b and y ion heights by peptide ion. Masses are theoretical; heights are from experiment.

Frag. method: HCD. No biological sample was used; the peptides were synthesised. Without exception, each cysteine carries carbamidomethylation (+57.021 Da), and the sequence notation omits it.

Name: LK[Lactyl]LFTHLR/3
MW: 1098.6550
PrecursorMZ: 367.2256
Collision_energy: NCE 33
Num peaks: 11
175.12 384 y1
213.13 117 y3²⁺
263.66 159 y4²⁺
288.20 300 y2
314.21 238 b2
337.19 72 y5²⁺
425.26 390 y3
427.29 50 b3
526.31 642 y4
673.38 999 y5
786.46 364 y6

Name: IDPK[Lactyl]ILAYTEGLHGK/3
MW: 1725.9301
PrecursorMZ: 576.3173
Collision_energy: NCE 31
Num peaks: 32
147.11 639 y1
204.13 369 y2
229.12 999 b2
256.15 30 y5²⁺
320.67 71 y6²⁺
326.17 62 b3
341.19 959 y3
371.20 211 y7²⁺
376.73 16 b6²⁺
412.25 410 b7²⁺
452.73 66 y8²⁺
488.25 190 y9²⁺
511.30 594 y5
526.29 415 b4
544.31 53 b9²⁺
544.79 15 y10²⁺
639.37 264 b5
640.34 592 y6
701.39 111 y12²⁺
741.39 699 y7
749.92 577 y13²⁺
752.46 92 b6
762.41 5 b13²⁺
790.92 9 b14²⁺
807.43 77 y14²⁺
823.49 161 b7
904.45 385 y8
975.49 409 y9
1087.60 8 b9
1088.57 566 y10
1201.66 323 y11
1401.77 16 y12

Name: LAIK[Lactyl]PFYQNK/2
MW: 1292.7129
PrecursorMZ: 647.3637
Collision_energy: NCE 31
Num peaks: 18
147.11 107 y1
185.13 353 b2
261.16 75 y2
298.21 73 b3
389.21 81 y3
398.70 20 y6²⁺
498.33 57 b4
498.76 184 y7²⁺
517.29 39 b8²⁺
552.28 136 y4
555.30 16 y8²⁺
699.35 56 y5
742.45 20 b6
796.40 999 y6
905.51 7 b7
996.51 161 y7
1109.60 78 y8
1180.64 26 y9

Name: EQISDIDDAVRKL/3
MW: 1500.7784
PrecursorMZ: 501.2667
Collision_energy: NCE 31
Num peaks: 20
258.11 371 b2
260.20 166 y2
293.71 87 y5²⁺
351.22 83 y6²⁺
371.19 245 b3
416.30 117 y3
465.27 173 y8²⁺
515.37 102 y4
522.79 285 y9²⁺
566.30 999 y10²⁺
586.40 262 y5
621.80 19 b11²⁺
622.85 182 y11²⁺
701.43 347 y6
801.36 26 b7
816.46 775 y7
929.54 47 y8
1044.57 21 y9
1086.49 15 b10
1131.60 230 y10

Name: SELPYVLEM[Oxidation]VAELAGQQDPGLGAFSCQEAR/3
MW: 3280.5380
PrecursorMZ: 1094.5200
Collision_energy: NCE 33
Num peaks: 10
175.12 999 y1
217.08 366 b2
246.16 169 y2
330.17 546 b3
375.20 727 y3
689.35 288 b6
1025.45 435 y9
1177.58 307 b10
1248.62 295 b11
1377.66 557 b12

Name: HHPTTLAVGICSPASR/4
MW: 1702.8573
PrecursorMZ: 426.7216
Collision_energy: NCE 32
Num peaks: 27
138.07 20 b2²⁺
175.12 692 y1
215.62 348 y4²⁺
237.12 65 b4²⁺
259.14 16 y5²⁺
262.15 49 y2
275.13 275 b2
305.50 43 b9³⁺
333.19 172 y3
344.18 258 b6²⁺
379.70 512 b7²⁺
429.24 143 b8²⁺
430.24 999 y4
457.75 504 b9²⁺
473.23 87 b4
514.29 23 b10²⁺
517.27 390 y5
574.27 280 b5
637.82 13 b12²⁺
677.30 383 y6
687.36 154 b6
758.39 424 b7
790.39 19 y7
847.41 39 y8
857.46 82 b8
914.48 229 b9
1027.57 14 b10

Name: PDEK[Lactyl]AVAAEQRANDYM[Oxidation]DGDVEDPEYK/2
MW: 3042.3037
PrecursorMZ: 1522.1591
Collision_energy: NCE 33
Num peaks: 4
310.18 686 y2
342.13 245 b3
536.27 999 y4
542.25 300 b4

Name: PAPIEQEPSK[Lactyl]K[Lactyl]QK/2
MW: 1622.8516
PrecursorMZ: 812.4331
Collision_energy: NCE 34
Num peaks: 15
147.11 91 y1
169.10 309 b2
266.15 156 b3
275.17 53 y2
379.23 77 b4
475.29 197 y3
675.40 110 y4
728.39 254 y11²⁺
762.44 63 y5
859.49 999 y6
988.53 239 y7
1116.59 122 y8
1245.63 386 y9
1358.72 100 y10
1455.77 193 y11

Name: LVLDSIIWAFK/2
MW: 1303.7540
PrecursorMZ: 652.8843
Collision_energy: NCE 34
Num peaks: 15
147.11 221 y1
213.16 979 b2
294.18 625 y2
326.24 37 b3
365.22 435 y3
441.27 20 b4
528.30 29 b5
551.30 763 y4
641.39 23 b6
664.38 449 y5
777.47 114 y6
864.50 443 y7
979.52 668 y8
1092.61 999 y9
1191.68 47 y10

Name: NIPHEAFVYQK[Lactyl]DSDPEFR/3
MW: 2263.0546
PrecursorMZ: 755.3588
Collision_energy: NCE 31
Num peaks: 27
175.12 268 y1
226.12 83 y3²⁺
228.13 165 b2
274.64 72 y4²⁺
322.19 293 y2
325.19 23 b3
451.23 31 y3
462.25 78 b4
533.25 62 y8²⁺
548.28 999 y4
591.29 76 b5
662.33 175 b6
663.31 140 y5
678.81 17 y10²⁺
700.35 52 b11²⁺
750.34 289 y6
809.39 165 b7
865.37 353 y7
908.46 207 b8
1018.97 33 y16²⁺
1065.48 222 y8
1071.53 92 b9
1193.54 62 y9
1199.58 74 b10
1356.61 6 y10
1673.78 5 y13
1802.82 12 y14